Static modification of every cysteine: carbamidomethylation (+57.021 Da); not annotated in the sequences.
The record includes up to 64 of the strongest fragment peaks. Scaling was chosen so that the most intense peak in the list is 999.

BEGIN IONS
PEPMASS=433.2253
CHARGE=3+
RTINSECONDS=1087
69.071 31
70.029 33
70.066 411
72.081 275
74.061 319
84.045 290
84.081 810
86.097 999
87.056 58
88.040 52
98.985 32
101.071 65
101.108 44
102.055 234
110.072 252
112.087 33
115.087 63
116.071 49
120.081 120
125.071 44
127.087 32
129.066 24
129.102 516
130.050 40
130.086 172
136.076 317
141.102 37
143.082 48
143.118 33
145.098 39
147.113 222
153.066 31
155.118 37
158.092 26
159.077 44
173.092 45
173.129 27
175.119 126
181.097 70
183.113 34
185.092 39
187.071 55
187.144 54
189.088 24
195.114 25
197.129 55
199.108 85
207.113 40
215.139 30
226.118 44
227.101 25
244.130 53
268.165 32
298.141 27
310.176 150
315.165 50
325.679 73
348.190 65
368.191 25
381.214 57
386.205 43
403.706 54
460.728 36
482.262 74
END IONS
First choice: KDAAESTLTAYK (near certain, 99%)
Modifications: none
Formula: C56H92N14O21
Precursor error: -1.6 ppm
Share of listed intensity explained: 62%
Backbone bonds with an ion: 7 of 11
Precursor neutral mass: 1296.654 Da
Order not fixed by the main ion series: K1-D2, E5-L8
Peak labels: 147.113 = y1 +K; 74.061 = y1^2+; 310.176 = y2 +Y; 381.214 = y3 +A; 482.262 = y4 +T; 244.130 = b2 +KD; 315.165 = b3 +A; 386.205 = b4 +A; 129.102 = y1-H2O; 130.086 = y1-NH3; 226.118 = b2-H2O; 227.101 = b2-NH3; 298.141 = b3-NH3; 368.191 = b4-H2O; 185.092 = b4-NH3^2+; 101.108 = a1; 84.045 = Imm-E-H2O; 84.081 = Imm-K-NH3; 86.097 = Imm-L/I; 88.040 = Imm-D; 102.055 = Imm-E; 136.076 = Imm-Y

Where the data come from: Proteolysis: trypsin. Frag. method: HCD.